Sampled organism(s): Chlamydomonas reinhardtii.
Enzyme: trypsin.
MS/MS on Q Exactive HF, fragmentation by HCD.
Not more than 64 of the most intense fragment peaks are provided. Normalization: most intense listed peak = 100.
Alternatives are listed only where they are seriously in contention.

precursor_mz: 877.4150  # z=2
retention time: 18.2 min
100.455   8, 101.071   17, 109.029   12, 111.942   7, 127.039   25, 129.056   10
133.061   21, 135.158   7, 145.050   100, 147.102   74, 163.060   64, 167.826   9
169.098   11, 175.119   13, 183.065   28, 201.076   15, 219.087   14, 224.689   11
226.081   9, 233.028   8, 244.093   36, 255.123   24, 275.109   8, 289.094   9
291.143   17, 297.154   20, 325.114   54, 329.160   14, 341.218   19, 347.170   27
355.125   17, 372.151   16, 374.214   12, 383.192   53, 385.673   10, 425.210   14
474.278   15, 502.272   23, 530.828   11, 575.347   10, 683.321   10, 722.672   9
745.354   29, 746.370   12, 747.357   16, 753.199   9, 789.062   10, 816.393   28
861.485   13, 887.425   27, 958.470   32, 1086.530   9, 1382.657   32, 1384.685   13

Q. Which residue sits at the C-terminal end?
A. R = arginine.

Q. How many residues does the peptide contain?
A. The peptide is 19 residues long.

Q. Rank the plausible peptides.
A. DQQPAQQAAAGADGAAAGR - near certain, 99%

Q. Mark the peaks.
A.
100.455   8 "unassigned", 101.071   17 "immonium Q", 109.029   12 "unassigned", 111.942   7 "unassigned", 127.039   25 "unassigned", 129.056   10 "unassigned"
133.061   21 "unassigned", 135.158   7 "unassigned", 145.050   100 "unassigned", 147.102   74 "unassigned", 163.060   64 "unassigned", 167.826   9 "unassigned"
169.098   11 "unassigned", 175.119   13 "y1", 183.065   28 "unassigned", 201.076   15 "unassigned", 219.087   14 "unassigned", 224.689   11 "unassigned"
226.081   9 "b2-H2O", 233.028   8 "unassigned", 244.093   36 "b2", 255.123   24 "unassigned", 275.109   8 "unassigned", 289.094   9 "unassigned"
291.143   17 "unassigned", 297.154   20 "internal QPA", 325.114   54 "unassigned", 329.160   14 "unassigned", 341.218   19 "unassigned", 347.170   27 "unassigned"
355.125   17 "b3-NH3", 372.151   16 "b3", 374.214   12 "y4", 383.192   53 "unassigned", 385.673   10 "unassigned", 425.210   14 "internal QQPA"
474.278   15 "unassigned", 502.272   23 "y6", 530.828   11 "unassigned", 575.347   10 "unassigned", 683.321   10 "y16-NH3 2+", 722.672   9 "unassigned"
745.354   29 "y9", 746.370   12 "unassigned", 747.357   16 "y17-NH3 2+", 753.199   9 "unassigned", 789.062   10 "unassigned", 816.393   28 "y10"
861.485   13 "unassigned", 887.425   27 "y11", 958.470   32 "y12", 1086.530   9 "y13", 1382.657   32 "y16", 1384.685   13 "unassigned"

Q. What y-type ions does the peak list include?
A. y1, y4, y6, y9, y10, y11, y12, y13 and y16.

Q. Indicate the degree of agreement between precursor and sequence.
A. The deviation from the calculated m/z of 877.4142 is +0.9 ppm.

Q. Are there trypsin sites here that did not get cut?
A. None present.